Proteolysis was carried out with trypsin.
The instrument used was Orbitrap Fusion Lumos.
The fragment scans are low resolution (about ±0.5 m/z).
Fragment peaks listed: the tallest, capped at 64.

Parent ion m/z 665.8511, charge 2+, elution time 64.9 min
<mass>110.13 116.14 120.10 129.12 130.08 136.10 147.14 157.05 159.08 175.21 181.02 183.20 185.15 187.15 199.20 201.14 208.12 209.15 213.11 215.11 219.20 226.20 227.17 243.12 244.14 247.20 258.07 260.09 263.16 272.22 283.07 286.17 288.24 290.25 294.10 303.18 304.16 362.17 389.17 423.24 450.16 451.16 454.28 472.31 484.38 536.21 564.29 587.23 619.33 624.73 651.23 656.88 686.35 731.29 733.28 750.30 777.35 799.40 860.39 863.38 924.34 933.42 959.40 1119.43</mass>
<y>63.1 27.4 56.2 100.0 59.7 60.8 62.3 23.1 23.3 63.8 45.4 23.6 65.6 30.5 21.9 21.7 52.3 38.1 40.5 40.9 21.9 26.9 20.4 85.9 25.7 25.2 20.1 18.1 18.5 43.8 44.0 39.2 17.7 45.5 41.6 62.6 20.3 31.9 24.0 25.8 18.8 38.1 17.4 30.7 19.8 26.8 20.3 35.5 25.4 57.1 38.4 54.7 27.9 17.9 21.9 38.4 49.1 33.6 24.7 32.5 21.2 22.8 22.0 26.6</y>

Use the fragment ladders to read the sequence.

Since the precursor at m/z 665.8511 has charge 2+, its neutral mass is 1329.688 Da.

Start at 19.018 (water plus a proton) and follow the y series from the C-terminus:
y1 147.14: +128.12 = K/Q
y? 290.25: +143.11 = a gap, not read here
y? 389.17: +98.92 = V
y? 536.21: +147.04 = a mass that would fit F, or M(+15.99)
y? 651.23: +115.02 = D
y? 750.30: +99.07 = V
y? 863.38: +113.08 = L/I
How far from the last y ion to MH+? 467.31 = a gap, not read here

From these steps alone: <467.31>LVD<147.04>V<143.11>(K/Q). Read L as L or I.

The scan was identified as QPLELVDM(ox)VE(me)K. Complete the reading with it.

QPLE weighs 467.238, for the gap of 467.31.
M(ox) weighs 147.035, for the gap of 147.04.
E(me) weighs 143.058, for the gap of 143.11.
Its calculated mass is 1329.685 Da, and the precursor gives 1329.688.

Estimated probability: 90%
Peak labels: y1-H2O at 129.12, y1 at 147.14, b2-H2O at 208.12, b2 at 226.20, y2 at 290.25, y3 at 389.17, b4-H2O at 450.16, b4-NH3 at 451.16, y4 at 536.21, b5-NH3 at 564.29, y5 at 651.23, p-H2O 2+ at 656.88, y6-NH3 at 733.28, y6 at 750.30, b7-H2O at 777.35, y7 at 863.38, b8-H2O at 924.34